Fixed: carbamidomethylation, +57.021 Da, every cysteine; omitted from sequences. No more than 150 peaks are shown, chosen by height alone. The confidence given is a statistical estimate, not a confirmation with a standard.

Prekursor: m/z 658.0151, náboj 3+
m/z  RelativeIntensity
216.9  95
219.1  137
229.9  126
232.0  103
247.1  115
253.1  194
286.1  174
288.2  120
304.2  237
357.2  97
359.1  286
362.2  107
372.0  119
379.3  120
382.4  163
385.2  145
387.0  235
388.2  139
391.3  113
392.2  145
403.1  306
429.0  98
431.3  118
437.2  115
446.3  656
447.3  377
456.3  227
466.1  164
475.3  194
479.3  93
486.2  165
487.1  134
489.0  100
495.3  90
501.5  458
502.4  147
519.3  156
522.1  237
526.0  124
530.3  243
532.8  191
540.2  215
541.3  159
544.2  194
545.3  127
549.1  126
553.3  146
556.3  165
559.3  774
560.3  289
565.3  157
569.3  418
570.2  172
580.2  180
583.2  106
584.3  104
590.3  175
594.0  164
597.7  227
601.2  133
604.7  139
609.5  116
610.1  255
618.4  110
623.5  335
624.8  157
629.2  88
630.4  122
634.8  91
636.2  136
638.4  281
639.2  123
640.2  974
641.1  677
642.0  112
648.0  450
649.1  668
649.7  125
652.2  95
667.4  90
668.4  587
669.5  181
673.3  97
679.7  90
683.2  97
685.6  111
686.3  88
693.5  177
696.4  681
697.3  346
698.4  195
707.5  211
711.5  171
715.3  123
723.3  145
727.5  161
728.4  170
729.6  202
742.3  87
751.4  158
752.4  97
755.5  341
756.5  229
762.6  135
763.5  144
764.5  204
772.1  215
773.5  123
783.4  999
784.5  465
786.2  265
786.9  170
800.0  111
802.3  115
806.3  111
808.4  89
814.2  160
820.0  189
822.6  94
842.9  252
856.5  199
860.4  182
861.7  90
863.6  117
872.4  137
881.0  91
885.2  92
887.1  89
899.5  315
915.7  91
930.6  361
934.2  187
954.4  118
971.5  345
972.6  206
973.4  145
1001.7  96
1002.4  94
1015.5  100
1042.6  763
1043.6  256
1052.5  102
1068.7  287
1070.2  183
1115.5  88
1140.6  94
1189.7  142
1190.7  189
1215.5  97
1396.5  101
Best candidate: RVEALVSTDAFSHLAAER
Confidence in the match: 99%
Modifications: none
Precursor error: +3.1 ppm
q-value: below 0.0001
Protein match: Alanine--tRNA ligase (alaS, U1F2J0)
Position in protein: 709-726
Order taken from the database: R1-E3
Ion assignments: 304.2 y2+; 357.2 a3+ or y3-H2O+; 385.2 b3+; 446.3 y4+; 456.3 b4+; 501.5 y9++; 522.1 b10++; 559.3 y5+; 560.3 y5+ 13C; 569.3 b5+; 570.2 b5+ 13C; 609.5 y11++; 668.4 b6+; 669.5 b6+ 13C; 696.4 y6+; 697.3 y6+ 13C; 707.5 b13++; 755.5 b7+; 783.4 y7+; 784.5 y7+ 13C; 856.5 b8+; 899.5 b17++; 930.6 y8+; 971.5 b9+; 972.6 b9+ 13C; 1042.6 b10+; 1043.6 b10+ 13C; 1189.7 b11+

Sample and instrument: Origin (species): Cutibacterium granulosum DSM 20700. Digestion of the proteins employed trypsin. Run on Orbitrap Fusion Lumos, fragmented with CID. The fragment scans are low resolution (about ±0.5 m/z).